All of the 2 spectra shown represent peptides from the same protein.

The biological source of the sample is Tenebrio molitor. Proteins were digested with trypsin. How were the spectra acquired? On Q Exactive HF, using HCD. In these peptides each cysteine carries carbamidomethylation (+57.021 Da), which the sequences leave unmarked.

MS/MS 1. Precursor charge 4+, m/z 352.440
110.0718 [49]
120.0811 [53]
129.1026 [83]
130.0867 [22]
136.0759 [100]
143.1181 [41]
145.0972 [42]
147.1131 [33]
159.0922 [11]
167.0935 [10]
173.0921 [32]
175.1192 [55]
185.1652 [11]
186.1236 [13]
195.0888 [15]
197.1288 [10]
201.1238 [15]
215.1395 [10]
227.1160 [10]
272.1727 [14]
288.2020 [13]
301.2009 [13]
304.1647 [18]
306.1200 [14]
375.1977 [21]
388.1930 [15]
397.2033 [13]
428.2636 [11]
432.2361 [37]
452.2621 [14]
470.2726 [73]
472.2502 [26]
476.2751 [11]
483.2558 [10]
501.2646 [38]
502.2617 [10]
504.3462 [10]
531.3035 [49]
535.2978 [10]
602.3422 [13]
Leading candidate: KLGSDLEGHPTPR 99%
Labelled peaks: 110.0718 = Imm-H, 175.1192 = y1, 272.1727 = y2, 304.1647 = y5++, 388.1930 = y7-H2O++, 397.2033 = y7++, 452.2621 = y4-H2O, 470.2726 = y4, 483.2558 = b5-H2O, 501.2646 = b5

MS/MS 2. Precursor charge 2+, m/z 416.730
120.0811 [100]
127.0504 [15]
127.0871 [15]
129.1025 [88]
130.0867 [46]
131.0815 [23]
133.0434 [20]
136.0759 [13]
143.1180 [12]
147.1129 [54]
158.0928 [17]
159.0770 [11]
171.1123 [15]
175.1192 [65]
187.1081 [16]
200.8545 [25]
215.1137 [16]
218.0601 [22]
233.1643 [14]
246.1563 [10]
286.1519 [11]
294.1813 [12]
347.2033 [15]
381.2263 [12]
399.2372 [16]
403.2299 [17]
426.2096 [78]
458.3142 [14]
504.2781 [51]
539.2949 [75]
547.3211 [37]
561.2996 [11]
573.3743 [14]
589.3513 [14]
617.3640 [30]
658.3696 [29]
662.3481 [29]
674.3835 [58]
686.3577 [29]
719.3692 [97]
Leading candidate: IGDSIATR 98%
Labelled peaks: 143.1180 = a2, 158.0928 = y1-NH3, 171.1123 = b2, 175.1192 = y1, 347.2033 = y3, 547.3211 = y5, 662.3481 = y6, 719.3692 = y7

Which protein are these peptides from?
Trehalase (GEV33_004509, A0A8J6HRE5).